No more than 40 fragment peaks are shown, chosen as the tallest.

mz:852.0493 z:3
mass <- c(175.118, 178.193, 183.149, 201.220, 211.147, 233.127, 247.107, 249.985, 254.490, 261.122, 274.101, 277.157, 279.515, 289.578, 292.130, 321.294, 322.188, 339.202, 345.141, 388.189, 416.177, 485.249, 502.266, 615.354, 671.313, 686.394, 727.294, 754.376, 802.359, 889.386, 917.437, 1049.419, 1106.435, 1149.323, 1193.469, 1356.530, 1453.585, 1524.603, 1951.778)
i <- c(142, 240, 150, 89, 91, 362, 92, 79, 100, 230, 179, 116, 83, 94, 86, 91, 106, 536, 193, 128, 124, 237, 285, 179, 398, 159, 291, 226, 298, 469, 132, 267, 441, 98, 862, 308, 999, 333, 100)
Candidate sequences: {"ASDAAPLQYLAPYSGC[Carbamidomethyl]SMGEYFR": 0.99}
Modifications: carbamidomethylation on C16; Formula: C113H164N28O36S2; Monoisotopic mass: 2553.1304 Da; Error: -1.7 ppm; Intensity explained: 80%; Observed mass: 2553.126 Da; Residues whose order the peaks leave open: A1-D3, P6-Q8, G19-E20
Fragment ions: 1453.59 y12 | 1193.47 y10 | 339.20 internal-PLQ | 889.39 y7 | 1106.44 y9 | 671.31 y5 | 233.13 internal-PY-CO | 1524.60 y13 | 1356.53 y11 | 802.36 y6 | 727.29 y12^2 | 502.27 internal-PLQY | 1049.42 y8 | 485.25 y3 | 261.12 internal-PY | 754.38 b8 | 345.14 b4 | 274.10 b3 | 175.12 y1 | 917.44 b9 | 416.18 b5 | 322.19 y2 | 292.13 internal-QY

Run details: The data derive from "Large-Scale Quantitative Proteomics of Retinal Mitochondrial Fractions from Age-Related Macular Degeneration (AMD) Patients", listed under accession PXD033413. The biological source of the sample is Homo sapiens. Conditions of this sample: material: retinal pigment epithelium, organelle-enriched fraction; clinical group: early AMD (Minnesota Grading System stage 2). Enzyme: trypsin. Instrument | Orbitrap Fusion Lumos.